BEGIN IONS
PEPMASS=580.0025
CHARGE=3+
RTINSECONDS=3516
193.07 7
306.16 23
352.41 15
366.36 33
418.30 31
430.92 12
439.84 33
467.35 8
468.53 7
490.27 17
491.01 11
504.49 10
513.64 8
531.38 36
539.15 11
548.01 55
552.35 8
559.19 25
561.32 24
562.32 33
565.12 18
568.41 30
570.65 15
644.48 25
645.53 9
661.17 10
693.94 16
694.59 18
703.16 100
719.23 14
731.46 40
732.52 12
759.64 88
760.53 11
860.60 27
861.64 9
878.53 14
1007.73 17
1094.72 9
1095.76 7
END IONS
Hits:
- (+57.02)-YIRLQFTDILGTIK, probability 65%
What each peak is:
m/z 193.07: a1
m/z 306.16: a2
m/z 366.36: b5^2
m/z 418.30: y4
m/z 430.92: y8^2
m/z 439.84: b6^2
m/z 490.27: b3 or b7^2
m/z 504.49: y9^2
m/z 531.38: y5
m/z 548.01: b8^2
m/z 568.41: y10^2
m/z 644.48: y6
m/z 645.53: y6 iso1
m/z 661.17: b10^2
m/z 693.94: y12-H2O^2
m/z 703.16: y12^2
m/z 731.46: b5
m/z 732.52: b5 iso1
m/z 759.64: y13^2
m/z 860.60: y8 or b6-H2O
m/z 878.53: b6
m/z 1007.73: y9
m/z 1094.72: b8
m/z 1095.76: b8 iso1

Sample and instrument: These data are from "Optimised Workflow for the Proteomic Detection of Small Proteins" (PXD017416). Organism of origin: Bacillus subtilis subsp. subtilis str. 168. Sample details: strain: 168 trp+; material: cells (intracellular proteins); extract: Lys-C digest; method: LTQ Orbitrap Elite, CID. Fragmentation used: CID. The fragment scans are low resolution (about ±0.5 m/z).